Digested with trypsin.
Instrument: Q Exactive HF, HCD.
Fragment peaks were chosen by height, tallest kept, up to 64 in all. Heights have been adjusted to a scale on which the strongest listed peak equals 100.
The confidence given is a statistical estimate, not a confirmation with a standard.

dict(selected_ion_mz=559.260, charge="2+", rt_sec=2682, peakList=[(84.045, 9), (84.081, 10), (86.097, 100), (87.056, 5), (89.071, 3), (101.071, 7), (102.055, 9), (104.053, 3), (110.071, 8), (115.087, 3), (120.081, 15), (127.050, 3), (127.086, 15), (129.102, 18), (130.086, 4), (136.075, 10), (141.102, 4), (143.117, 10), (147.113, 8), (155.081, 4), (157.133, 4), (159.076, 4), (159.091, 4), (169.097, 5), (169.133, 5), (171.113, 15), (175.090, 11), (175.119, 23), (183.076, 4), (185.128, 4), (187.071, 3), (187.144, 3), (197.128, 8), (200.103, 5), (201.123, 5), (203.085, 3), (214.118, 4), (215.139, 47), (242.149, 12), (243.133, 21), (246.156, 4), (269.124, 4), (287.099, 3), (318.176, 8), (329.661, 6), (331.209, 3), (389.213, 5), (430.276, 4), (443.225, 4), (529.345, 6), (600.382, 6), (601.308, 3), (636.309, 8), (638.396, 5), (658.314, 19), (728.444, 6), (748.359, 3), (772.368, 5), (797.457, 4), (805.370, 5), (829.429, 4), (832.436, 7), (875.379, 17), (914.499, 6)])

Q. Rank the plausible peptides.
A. LECGGGPWGNK
How sure: almost certain
Other candidates: none close

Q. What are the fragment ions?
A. [(86.10, "immonium L/I"), (215.14, "a2"), (243.13, "b2"), (129.10, "y1-H2O"), (875.38, "y9"), (84.08, "immonium K-NH3"), (102.06, "immonium E"), (84.05, "immonium E-H2O"), (147.11, "y1"), (318.18, "y3"), (87.06, "immonium N"), (772.37, "y8"), (130.09, "y1-NH3"), (159.09, "immonium W"), (269.12, "internal GGGP"), (601.31, "y5")]
Likely also present: AMGEQAVALAR/2 at m/z 558.79, with y1 175.12, b2 203.09, y2 246.16, y4 430.28, y5 529.35, y6 600.38, y7 728.44, y9 914.50